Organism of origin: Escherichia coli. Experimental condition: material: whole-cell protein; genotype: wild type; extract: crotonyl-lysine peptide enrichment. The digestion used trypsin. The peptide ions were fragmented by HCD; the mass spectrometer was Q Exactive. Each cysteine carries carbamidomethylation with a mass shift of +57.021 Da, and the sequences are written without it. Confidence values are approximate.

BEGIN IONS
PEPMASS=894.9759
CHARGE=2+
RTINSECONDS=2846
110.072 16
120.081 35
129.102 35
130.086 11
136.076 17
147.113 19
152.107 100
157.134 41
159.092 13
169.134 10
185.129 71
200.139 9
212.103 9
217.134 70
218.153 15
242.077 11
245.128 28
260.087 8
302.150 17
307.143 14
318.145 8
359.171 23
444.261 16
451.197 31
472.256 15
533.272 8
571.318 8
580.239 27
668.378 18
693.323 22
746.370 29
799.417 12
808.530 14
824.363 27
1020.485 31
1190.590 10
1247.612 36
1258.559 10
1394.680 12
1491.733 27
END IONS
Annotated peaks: y1 +K (147.113), y2 +C (307.143), y4 +GS (451.197), y5 +E (580.239), y6 +I (693.323), y7 +M (824.363), y8 +K(cr) (1020.485), y10 +GI (1190.590), y11 +G (1247.612), y12 +F (1394.680), y13 +P (1491.733), y13^2+ (746.370), b2 +AL (185.129), y1-H2O (129.102), y1-NH3 (130.086), a2 (157.134), internal PF-CO (217.134), internal PF (245.128), internal PFG (302.150), internal PFGG (359.171), internal PFGGI (472.256), internal PFGGIK(cr) (668.378), imm. F (120.081)
Best hit: ALIPFGGIK(cr)MIEGSCK, 99%
Formula: C81H133N19O22S2
Theoretical neutral mass: 1787.9314 Da
Error: +3.3 ppm
Matched intensity: 70%
Protein: Formate acetyltransferase 1 (pflB, P09373)
Residues: 109-124